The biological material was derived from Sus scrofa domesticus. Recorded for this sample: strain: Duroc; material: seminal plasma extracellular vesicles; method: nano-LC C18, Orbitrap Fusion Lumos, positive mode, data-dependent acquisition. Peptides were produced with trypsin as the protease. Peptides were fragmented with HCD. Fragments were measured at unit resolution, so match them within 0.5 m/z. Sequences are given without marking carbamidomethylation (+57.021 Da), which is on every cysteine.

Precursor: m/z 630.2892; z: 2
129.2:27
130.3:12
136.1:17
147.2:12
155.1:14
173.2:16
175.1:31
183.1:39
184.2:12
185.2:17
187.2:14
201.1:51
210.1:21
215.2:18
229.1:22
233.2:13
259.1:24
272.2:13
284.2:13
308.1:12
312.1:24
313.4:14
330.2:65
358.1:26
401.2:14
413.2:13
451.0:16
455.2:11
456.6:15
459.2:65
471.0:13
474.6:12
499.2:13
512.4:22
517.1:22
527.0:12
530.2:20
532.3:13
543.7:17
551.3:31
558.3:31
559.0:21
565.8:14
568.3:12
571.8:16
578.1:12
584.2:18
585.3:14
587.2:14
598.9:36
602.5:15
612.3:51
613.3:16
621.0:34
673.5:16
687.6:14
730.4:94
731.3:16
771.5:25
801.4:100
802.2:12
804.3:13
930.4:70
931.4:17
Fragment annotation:
175.1 y1
183.1 b2-H2O
201.1 b2
312.1 y2 or b3-H2O
330.2 b3
401.2 y7++
459.2 b4 or y3
530.2 b5
558.3 y4
565.8 y10++
587.2 b6
621.0 prec-H2O++
673.5 y5
730.4 y6
731.3 y6 iso1
801.4 y7
930.4 y8
931.4 y8 iso1
Sequence: [+42.0106]-SAEEAGDVFHR
Est. probability: 0.99
Next best: none found
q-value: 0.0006 | Neutral mass: 1258.564 Da | Residues the ladder does not order: V8-H10